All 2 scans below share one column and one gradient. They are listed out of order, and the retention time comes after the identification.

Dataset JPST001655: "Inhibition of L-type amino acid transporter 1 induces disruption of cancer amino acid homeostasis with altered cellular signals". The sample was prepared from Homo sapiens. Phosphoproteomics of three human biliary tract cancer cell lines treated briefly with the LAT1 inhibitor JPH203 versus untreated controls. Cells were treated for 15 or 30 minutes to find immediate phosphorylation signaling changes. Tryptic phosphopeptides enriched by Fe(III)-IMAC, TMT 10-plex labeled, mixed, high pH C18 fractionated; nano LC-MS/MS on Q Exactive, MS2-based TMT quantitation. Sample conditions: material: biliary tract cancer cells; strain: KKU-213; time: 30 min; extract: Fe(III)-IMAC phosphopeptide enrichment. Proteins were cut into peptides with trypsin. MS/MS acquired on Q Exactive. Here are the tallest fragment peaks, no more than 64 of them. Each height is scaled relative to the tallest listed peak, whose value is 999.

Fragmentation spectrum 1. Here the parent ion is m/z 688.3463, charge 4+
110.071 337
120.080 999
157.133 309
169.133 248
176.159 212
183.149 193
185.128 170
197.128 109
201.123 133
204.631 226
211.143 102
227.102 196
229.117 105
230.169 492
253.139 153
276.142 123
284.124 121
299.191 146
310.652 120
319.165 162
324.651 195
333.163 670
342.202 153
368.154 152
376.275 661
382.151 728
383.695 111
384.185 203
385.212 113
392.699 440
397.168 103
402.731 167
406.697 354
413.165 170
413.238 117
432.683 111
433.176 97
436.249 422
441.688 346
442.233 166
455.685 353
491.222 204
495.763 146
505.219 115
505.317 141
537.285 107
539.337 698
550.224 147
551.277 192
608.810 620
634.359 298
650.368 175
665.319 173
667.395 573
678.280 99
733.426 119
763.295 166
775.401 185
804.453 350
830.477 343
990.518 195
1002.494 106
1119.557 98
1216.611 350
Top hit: [+229.1629]-S[+79.9663]HNDFVAILDLPEGEHQYK[+229.1629]
Match probability: 0.98
Assigned peaks:
110.071 → immonium H
120.080 → immonium F
157.133 → internal AI-CO
183.149 → internal LP-CO
185.128 → internal AI
201.123 → internal LD-CO
211.143 → internal LP
227.102 → internal PE
229.117 → internal LD
230.169 → whole tag
284.124 → internal PEG
333.163 → b_4-H3PO4++
342.202 → internal ILD
376.275 → y_1
382.151 → b_4++
397.168 → b_1
402.731 → y_4++
406.697 → b_5-H3PO4++
413.165 → internal PEGE
413.238 → internal AILD
436.249 → b_2-H3PO4
455.685 → b_5++
495.763 → y_6++
505.219 → b_6++
539.337 → y_2
550.224 → internal PEGEH
551.277 → y_7-H2O++
608.810 → y_8++
650.368 → y_3-NH3
665.319 → b_4-H3PO4
667.395 → y_3
678.280 → internal PEGEHQ
763.295 → b_4
804.453 → y_4
990.518 → y_6
1119.557 → y_7
1216.611 → y_8
tR = 84.7 min

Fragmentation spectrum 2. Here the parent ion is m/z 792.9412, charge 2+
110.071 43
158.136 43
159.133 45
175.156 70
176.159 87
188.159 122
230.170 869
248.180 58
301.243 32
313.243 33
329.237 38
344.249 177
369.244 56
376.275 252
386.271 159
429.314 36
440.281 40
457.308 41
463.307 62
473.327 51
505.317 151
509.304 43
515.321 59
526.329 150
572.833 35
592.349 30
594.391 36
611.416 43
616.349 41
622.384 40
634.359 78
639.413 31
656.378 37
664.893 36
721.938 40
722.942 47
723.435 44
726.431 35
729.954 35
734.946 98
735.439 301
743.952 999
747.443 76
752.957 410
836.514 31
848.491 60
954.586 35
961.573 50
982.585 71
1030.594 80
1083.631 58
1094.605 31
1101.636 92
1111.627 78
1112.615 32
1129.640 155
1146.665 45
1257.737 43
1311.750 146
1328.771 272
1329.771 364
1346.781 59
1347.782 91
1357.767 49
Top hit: [+229.1629]-RAS[+79.9663]LTLEEK[+229.1629]
Match probability: 0.99
Assigned peaks:
230.170 → whole tag
376.275 → y_1
386.271 → b_1
429.314 → a_2
440.281 → b_2-NH3
457.308 → b_2
505.317 → y_2
526.329 → b_3-H3PO4
616.349 → y_3-H2O
634.359 → y_3
639.413 → b_4-H3PO4
743.952 → prec-H3PO4++
747.443 → y_4
848.491 → y_5
961.573 → y_6
982.585 → b_7-H3PO4
1030.594 → y_7-H3PO4
1101.636 → y_8-H3PO4
1111.627 → b_8-H3PO4
tR = 53.7 min